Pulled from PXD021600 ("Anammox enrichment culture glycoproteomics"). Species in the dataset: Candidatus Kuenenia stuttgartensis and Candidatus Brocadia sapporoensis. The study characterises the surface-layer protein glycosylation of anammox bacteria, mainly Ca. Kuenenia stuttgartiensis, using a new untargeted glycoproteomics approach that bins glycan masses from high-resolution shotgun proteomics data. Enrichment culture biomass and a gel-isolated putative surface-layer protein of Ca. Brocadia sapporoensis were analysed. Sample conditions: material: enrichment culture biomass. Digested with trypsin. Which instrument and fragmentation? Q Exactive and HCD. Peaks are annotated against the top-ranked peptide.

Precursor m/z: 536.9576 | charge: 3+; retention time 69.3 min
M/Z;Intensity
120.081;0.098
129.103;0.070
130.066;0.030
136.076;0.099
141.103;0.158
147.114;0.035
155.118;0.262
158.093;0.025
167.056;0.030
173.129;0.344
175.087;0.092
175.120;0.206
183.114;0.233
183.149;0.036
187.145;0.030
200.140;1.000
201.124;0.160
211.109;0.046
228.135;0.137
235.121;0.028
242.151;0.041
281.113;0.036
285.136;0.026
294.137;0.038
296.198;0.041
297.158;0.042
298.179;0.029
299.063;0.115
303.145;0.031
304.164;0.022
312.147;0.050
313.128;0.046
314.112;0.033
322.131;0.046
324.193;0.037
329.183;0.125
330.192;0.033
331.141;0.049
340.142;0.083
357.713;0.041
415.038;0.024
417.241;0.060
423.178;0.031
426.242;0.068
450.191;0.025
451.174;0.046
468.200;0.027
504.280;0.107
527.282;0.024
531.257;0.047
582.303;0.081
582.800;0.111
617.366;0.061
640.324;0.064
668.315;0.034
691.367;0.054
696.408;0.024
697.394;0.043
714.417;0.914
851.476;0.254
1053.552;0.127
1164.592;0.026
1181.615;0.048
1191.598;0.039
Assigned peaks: 175.12 [y1 +R], 304.16 [y2 +E], 504.28 [y4 +SL], 617.37 [y5 +L], 714.42 [y6 +P], 357.71 [y6²⁺], 851.48 [y7 +H], 426.24 [y7²⁺], 1053.55 [y8 +W[+15.9949]], 527.28 [y8²⁺], 1181.62 [y9 +Q], 691.37 [y11²⁺ +SI], 228.14 [b2 +NI], 158.09 [y1-NH3], 696.41 [y6-H2O], 697.39 [y6-NH3], 1164.59 [y9-NH3], 582.30 [y9-H2O²⁺], 582.80 [y9-NH3²⁺], 211.11 [b2-NH3], 297.16 [b3-H2O], 200.14 [a2], 173.13 [int. IS-CO], 183.11 [int. IS-H2O], 201.12 [int. IS], 235.12 [int. HP], 242.15 [int. IQ], 298.18 [int. PLS], 303.15 [int. QW[+15.9949]-CO], 312.15 [int. W[+15.9949]H-CO], 329.18 [int. SIQ], 331.14 [int. QW[+15.9949]], 340.14 [int. W[+15.9949]H], 468.20 [int. QW[+15.9949]H], 531.26 [int. SIQW[+15.9949]]
Rank 1: NISIQW[+15.9949]HPLSLER 0.90
Molecular formula: C72H113N21O21
Calculated mass: 1607.8420 Da
Precursor error: +5.6 ppm
Species: Kuenenia stuttgartiensis